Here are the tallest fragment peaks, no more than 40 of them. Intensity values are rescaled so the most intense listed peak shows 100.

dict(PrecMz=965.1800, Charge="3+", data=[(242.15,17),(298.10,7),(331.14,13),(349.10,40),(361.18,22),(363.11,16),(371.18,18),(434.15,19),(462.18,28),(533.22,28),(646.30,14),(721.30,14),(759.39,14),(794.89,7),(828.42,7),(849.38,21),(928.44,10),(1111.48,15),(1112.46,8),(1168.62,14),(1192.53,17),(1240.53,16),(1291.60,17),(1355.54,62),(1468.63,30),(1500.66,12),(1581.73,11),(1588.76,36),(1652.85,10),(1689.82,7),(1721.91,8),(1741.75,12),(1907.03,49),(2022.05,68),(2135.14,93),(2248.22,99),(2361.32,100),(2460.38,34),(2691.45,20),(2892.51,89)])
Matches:
#1 MAC[+57.0215]AVLLLDKAPTFHH[+57.0215]MQVLVNTVK | very low
#2 MAC[+57.0215]AVLLLDKAPTFH[+57.0215]HMQVLVNTVK | very low
#3 MAC[+57.0215]AVLLLDKAPTFHHM[+57.0215]QVLVNTVK | very low
#4 MAC[+57.0215]AVLLLDK[+57.0215]APTFHHMQVLVNTVK | very low
Observed mass: 2892.518 Da
Ions assigned (best match): 331.14 (int(C[+57.0215]AV)), 363.11 (b3), 434.15 (b4), 533.22 (b5), 646.30 (b6), 759.39 (b7), 1168.62 (b11-18), 1907.03 (y16), 2022.05 (y17), 2135.14 (y18), 2248.22 (y19), 2361.32 (y20), 2460.38 (y21), 2691.45 (y23)

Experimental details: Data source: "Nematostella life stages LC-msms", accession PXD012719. Taxonomy: Nematostella vectensis. The proteins were cleaved with trypsin. Tandem mass spectra were obtained on Q Exactive. Processing: isotope clusters collapsed and converted to charge 1; other peaks left as measured.